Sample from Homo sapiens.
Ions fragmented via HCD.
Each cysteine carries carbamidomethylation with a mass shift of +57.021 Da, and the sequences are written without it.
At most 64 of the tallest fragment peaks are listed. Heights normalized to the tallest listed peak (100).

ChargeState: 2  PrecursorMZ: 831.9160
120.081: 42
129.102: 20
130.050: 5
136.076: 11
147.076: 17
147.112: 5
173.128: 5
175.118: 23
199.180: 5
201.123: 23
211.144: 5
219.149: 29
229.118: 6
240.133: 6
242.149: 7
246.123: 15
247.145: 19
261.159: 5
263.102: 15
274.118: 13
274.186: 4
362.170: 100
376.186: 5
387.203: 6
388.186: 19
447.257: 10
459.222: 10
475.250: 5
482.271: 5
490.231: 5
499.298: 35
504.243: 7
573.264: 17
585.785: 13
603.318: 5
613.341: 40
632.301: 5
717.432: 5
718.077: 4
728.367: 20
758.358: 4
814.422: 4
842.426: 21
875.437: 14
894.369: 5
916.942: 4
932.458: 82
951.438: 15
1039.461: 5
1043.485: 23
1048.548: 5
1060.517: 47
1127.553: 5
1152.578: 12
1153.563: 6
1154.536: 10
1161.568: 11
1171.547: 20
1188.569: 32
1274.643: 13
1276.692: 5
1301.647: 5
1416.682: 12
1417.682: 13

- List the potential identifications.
  VFDIQQGFDNPQVR (prob. 99%)

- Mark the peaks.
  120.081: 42 immonium F
129.102: 20 none
130.050: 5 none
136.076: 11 none
147.076: 17 none
147.112: 5 none
173.128: 5 none
175.118: 23 y1
199.180: 5 none
201.123: 23 int DI-CO
211.144: 5 none
219.149: 29 a2
229.118: 6 int DI
240.133: 6 none
242.149: 7 int IQ
246.123: 15 none
247.145: 19 b2
261.159: 5 none
263.102: 15 int FD
274.118: 13 none
274.186: 4 y2
362.170: 100 b3
376.186: 5 int FDI
387.203: 6 none
388.186: 19 none
447.257: 10 a4
459.222: 10 none
475.250: 5 b4
482.271: 5 y4-NH3
490.231: 5 none
499.298: 35 y4
504.243: 7 int FDIQ
573.264: 17 none
585.785: 13 y10-H2O 2+
603.318: 5 b5
613.341: 40 y5
632.301: 5 none
717.432: 5 none
718.077: 4 none
728.367: 20 y6
758.358: 4 none
814.422: 4 none
842.426: 21 none
875.437: 14 y7
894.369: 5 none
916.942: 4 none
932.458: 82 y8
951.438: 15 none
1039.461: 5 none
1043.485: 23 y9-NH3
1048.548: 5 none
1060.517: 47 y9
1127.553: 5 none
1152.578: 12 none
1153.563: 6 none
1154.536: 10 none
1161.568: 11 none
1171.547: 20 y10-NH3
1188.569: 32 y10
1274.643: 13 none
1276.692: 5 none
1301.647: 5 y11
1416.682: 12 y12
1417.682: 13 y12 13C

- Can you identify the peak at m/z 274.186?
  The m/z 274.186 peak is y2, meaning the last 2 residues (VR), charge 1+.

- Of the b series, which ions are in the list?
  b2, b3, b4 and b5.

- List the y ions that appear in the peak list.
  y1, y2, y4, y5, y6, y7, y8, y9, y10, y11 and y12.